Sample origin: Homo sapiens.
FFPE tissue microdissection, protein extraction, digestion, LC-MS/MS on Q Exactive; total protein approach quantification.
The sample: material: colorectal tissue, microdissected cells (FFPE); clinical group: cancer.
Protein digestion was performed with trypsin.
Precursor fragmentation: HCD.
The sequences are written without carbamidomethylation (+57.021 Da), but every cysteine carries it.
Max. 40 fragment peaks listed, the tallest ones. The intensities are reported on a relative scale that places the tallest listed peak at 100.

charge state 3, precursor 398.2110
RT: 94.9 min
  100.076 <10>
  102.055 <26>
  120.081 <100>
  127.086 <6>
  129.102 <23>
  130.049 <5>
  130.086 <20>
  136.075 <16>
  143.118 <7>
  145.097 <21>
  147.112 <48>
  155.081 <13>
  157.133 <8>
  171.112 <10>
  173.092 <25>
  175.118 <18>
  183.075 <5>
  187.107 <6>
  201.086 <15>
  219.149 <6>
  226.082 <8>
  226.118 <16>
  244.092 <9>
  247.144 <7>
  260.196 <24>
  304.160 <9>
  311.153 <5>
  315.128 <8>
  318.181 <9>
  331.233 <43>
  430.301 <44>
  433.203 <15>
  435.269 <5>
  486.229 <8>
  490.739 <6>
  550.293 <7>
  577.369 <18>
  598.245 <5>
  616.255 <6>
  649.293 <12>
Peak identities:
m/z 120.081: F immonium
m/z 147.112: y1
m/z 430.301: y4
m/z 331.233: y3
m/z 102.055: E immonium
m/z 173.092: b2
m/z 260.196: y2
m/z 129.102: y1-H2O
m/z 145.097: a2
m/z 130.086: y1-NH3
m/z 577.369: y5
m/z 226.118: b3-H2O
m/z 201.086: int(AE)
m/z 155.081: b2-H2O
m/z 171.112: int(VA)
m/z 318.181: int(FVA)
m/z 244.092: int(EN)
m/z 315.128: int(AEN)
m/z 226.082: int(EN-H2O)
m/z 143.118: int(VA-CO)
m/z 247.144: int(FV)
m/z 616.255: b6
m/z 219.149: int(FV-CO)
m/z 183.075: int(AE-H2O)
m/z 598.245: b6-H2O
ID: ATAENEFVALK, 75%; alternatively TAAENEFVALK, 15%